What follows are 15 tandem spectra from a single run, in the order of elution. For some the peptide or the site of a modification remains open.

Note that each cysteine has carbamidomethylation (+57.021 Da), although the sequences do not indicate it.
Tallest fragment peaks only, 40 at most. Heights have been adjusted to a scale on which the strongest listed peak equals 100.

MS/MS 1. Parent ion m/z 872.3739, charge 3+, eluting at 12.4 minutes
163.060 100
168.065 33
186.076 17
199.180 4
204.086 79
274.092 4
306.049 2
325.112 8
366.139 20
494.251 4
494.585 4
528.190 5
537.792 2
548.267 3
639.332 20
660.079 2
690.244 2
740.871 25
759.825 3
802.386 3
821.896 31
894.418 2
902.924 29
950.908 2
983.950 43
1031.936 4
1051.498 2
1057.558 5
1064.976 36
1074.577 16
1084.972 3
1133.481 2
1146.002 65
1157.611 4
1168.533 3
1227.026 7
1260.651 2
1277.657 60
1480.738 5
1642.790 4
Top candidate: no peptide assigned

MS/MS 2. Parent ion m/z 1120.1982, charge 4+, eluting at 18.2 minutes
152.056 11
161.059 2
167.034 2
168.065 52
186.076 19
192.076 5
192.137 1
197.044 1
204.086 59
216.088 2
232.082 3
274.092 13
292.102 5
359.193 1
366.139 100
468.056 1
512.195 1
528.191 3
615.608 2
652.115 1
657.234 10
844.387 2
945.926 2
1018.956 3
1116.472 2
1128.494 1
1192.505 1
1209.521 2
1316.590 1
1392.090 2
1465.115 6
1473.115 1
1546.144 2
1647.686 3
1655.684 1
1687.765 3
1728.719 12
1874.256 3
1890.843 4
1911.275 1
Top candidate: NASVSISHNSCTAPDK with an N-glycan of composition HexNAc6Hex7Fuc1NeuAc1 (+2789.999 Da) (unlocalised)
Chance of being right: 90%
Assigned peaks: 366.139 HexHexNAc; 204.086 HexNAc; 168.065 HexNAc-2H2O; 186.076 HexNAc-H2O; 274.092 NeuAc-H2O; 657.234 HexHexNAcNeuAc; 292.102 NeuAc; 1890.843 Y1; 528.191 Hex2HexNAc; 1687.765 Y0; 1018.956 Y1+Fuc++; 945.926 Y1++; 844.387 Y0++; 1209.521 Y4++; 1116.472 y10; 359.193 y3; 1128.494 Y3++; 1316.590 y12; 512.195 HexHexNAcFuc

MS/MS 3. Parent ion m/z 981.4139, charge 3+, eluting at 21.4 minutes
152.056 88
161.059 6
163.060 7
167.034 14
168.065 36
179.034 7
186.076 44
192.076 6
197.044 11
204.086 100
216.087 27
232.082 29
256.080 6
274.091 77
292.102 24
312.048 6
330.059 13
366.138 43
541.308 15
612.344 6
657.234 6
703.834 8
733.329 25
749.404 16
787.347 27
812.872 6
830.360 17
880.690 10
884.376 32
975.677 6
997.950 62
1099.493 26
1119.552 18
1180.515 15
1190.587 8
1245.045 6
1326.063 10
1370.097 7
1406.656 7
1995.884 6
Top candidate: no peptide assigned

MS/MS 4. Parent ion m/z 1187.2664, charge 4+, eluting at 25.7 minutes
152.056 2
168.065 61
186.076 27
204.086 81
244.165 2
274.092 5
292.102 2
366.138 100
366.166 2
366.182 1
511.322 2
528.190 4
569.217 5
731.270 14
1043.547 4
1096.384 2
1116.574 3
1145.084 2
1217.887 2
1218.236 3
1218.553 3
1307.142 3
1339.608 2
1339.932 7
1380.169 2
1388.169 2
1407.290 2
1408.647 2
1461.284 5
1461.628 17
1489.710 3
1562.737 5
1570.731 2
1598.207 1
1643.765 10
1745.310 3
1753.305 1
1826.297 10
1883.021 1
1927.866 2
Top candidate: unassigned

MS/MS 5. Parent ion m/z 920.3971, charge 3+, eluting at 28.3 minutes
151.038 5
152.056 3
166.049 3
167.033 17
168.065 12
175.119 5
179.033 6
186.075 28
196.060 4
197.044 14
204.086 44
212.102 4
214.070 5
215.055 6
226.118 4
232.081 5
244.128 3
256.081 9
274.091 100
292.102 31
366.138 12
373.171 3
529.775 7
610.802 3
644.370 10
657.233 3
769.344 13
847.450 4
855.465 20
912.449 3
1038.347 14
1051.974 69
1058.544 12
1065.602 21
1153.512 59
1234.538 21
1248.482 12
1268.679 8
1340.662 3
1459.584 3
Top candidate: DKECTECDPLPNPSLTAR plus O-linked sugar of composition HexNAc1Hex1NeuAc1 (+656.228 Da), site not determined
Chance of being right: 90%
Assigned peaks: 274.091 NeuAc-H2O; 1051.974 Y0++; 1153.512 Y1++; 204.086 HexNAc; 292.102 NeuAc; 186.075 HexNAc-H2O; 1065.602 y10; 855.465 y8; 1038.347 b8; 769.344 Y1+++; 366.138 HexHexNAc; 168.065 HexNAc-2H2O; 1248.482 b10; 644.370 y6; 175.119 y1; 212.102 int. PN; 226.118 b2-H2O; 373.171 b3; 657.233 HexHexNAcNeuAc; 1459.584 b12; 244.128 b2; 1340.662 y12

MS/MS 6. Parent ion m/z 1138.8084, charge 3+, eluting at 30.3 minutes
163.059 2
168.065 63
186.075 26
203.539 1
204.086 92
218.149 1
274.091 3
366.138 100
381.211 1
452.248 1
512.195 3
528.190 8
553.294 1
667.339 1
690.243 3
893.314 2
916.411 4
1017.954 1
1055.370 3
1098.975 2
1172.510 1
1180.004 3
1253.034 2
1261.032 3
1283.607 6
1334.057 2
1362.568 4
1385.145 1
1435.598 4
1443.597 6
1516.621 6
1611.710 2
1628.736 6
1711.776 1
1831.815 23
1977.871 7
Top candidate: VDLEDFENNTAYAK with an N-glycan of about 1785 Da, composition not settled, taking the precursor as the M+1 isotope peak
Chance of being right: 90%
Assigned peaks: 366.138 HexHexNAc; 204.086 HexNAc; 168.065 HexNAc-2H2O; 186.075 HexNAc-H2O; 1831.815 Y1; 528.190 Hex2HexNAc; 1628.736 Y0; 916.411 Y1++; 1180.004 Y4++; 1261.032 Y5++; 1098.975 Y3++; 218.149 y2; 381.211 y3; 1017.954 Y2++; 1172.510 y10; 553.294 y5; 667.339 y6; 452.248 y4

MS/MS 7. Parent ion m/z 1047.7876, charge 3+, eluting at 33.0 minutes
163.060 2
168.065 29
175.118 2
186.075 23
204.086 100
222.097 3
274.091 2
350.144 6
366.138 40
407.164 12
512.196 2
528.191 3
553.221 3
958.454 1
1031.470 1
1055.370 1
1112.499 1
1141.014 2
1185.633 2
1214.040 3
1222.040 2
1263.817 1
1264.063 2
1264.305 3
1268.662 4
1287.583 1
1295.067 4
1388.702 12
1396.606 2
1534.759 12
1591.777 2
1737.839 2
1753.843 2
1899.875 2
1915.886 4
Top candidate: unidentified

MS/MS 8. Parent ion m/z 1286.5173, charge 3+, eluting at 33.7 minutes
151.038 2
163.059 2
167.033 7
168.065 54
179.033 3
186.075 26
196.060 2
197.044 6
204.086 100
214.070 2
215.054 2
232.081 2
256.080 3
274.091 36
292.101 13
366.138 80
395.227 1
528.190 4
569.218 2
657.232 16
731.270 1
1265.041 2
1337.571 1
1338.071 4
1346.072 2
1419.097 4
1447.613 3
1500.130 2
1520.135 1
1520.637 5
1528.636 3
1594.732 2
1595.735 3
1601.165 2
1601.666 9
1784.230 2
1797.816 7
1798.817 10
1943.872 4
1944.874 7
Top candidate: unknown

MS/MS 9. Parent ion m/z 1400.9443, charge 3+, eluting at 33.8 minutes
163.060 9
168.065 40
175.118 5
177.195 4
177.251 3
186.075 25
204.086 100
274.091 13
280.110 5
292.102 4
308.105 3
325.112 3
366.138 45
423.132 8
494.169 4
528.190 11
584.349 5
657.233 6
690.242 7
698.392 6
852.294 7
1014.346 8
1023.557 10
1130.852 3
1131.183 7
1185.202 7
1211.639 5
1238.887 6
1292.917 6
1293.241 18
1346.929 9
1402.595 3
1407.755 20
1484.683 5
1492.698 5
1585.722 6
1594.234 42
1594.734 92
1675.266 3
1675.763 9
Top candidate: CFDAMEVDALNSSHPVSTPVENPAQIR plus an N-glycan near 1216 Da; its composition is open
Chance of being right: 90%
Assigned peaks: 204.086 HexNAc; 1594.734 Y1++ iso1; 366.138 HexHexNAc; 1594.234 Y1++; 168.065 HexNAc-2H2O; 186.075 HexNAc-H2O; 1407.755 y13; 528.190 Hex2HexNAc; 1023.557 y9; 423.132 b3; 1131.183 Y2+++ iso1; 1238.887 Y4+++; 698.392 y6; 1211.639 y11; 584.349 y5; 1492.698 Y0++; 175.118 y1; 280.110 a2; 494.169 b4; 308.105 b2; 1130.852 Y2+++

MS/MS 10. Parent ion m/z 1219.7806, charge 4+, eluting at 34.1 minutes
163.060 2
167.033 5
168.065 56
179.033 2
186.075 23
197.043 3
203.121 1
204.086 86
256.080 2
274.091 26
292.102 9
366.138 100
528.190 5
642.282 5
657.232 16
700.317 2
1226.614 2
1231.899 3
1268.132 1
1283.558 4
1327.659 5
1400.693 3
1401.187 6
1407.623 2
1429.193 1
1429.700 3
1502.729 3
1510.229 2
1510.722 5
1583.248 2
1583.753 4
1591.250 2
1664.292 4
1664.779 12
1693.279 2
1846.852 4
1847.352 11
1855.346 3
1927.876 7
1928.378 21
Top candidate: no peptide assigned

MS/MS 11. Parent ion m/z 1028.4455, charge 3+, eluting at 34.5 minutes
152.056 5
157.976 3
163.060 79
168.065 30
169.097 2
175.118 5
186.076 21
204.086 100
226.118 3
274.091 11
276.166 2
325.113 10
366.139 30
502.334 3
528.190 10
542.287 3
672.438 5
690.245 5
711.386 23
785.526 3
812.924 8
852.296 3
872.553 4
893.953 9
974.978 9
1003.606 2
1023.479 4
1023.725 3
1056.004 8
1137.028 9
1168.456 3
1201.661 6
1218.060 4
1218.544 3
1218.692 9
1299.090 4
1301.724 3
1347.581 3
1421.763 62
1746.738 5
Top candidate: TNMSLGLILTR, glycosylated (about 1865 Da of glycan, composition uncertain)
Chance of being right: 90%
Assigned peaks: 204.086 HexNAc; 1421.763 Y1; 366.139 HexHexNAc; 168.065 HexNAc-2H2O; 711.386 Y1++; 186.076 HexNAc-H2O; 528.190 Hex2HexNAc; 1218.692 Y0; 974.978 Y4++; 893.953 Y3++; 812.924 Y2++; 1056.004 Y5++; 672.438 y6; 175.118 y1; 872.553 y8; 785.526 y7; 542.287 Y2+++; 502.334 y4; 276.166 y2; 1003.606 y9

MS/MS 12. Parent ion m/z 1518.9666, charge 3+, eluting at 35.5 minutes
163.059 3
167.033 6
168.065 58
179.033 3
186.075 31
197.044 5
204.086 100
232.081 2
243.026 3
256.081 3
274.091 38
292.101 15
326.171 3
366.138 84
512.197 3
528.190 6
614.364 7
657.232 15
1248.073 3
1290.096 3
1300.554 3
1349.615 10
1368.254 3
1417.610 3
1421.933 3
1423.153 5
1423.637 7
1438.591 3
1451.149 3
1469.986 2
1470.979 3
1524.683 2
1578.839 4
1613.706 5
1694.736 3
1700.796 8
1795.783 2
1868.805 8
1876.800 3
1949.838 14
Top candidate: unidentified

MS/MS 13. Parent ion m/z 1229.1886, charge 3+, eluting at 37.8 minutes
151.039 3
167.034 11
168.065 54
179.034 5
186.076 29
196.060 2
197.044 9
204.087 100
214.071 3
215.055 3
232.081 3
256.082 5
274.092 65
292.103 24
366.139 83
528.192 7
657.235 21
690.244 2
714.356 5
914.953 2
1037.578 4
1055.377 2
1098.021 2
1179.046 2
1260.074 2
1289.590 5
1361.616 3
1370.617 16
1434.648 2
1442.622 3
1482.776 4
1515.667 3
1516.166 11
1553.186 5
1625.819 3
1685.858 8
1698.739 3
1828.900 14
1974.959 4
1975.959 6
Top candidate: unknown

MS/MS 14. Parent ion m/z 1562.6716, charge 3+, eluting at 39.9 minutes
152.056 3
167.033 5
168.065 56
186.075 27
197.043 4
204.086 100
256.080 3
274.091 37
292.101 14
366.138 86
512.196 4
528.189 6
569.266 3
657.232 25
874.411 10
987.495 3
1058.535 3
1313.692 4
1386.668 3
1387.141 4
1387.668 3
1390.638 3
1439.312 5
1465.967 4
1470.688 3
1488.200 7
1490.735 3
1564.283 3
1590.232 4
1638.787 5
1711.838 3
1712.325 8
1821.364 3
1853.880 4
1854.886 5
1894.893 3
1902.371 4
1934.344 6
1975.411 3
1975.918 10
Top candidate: NISDGFDGIPDNVDAALALPAHSYSGR with an N-glycan of about 1914 Da, composition not settled
Chance of being right: 90%
Assigned peaks: 204.086 HexNAc; 366.138 HexHexNAc; 168.065 HexNAc-2H2O; 274.091 NeuAc-H2O; 186.075 HexNAc-H2O; 657.232 HexHexNAcNeuAc; 292.101 NeuAc; 874.411 y8; 1488.200 Y1++; 528.189 Hex2HexNAc; 1313.692 y13; 569.266 y5; 1058.535 y10; 1386.668 Y0++; 987.495 y9

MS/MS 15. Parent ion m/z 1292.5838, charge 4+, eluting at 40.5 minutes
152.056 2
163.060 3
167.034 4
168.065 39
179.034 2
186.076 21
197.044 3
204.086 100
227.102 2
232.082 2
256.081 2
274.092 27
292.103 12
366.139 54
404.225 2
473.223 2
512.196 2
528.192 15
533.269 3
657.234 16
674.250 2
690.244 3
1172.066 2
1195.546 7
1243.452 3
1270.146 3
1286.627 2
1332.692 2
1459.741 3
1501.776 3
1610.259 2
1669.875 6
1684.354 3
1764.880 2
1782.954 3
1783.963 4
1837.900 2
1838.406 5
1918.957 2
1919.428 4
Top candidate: no reliable match

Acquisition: Tissue samples come in paired C and N pieces from nine donors (G2–G10), possibly cancer and adjacent normal tissue. Plasma and RB samples were processed in triplicate with additional pretreatment variants (SMSC, RPR). Proteins were digested with trypsin. The data were collected using HCD fragmentation.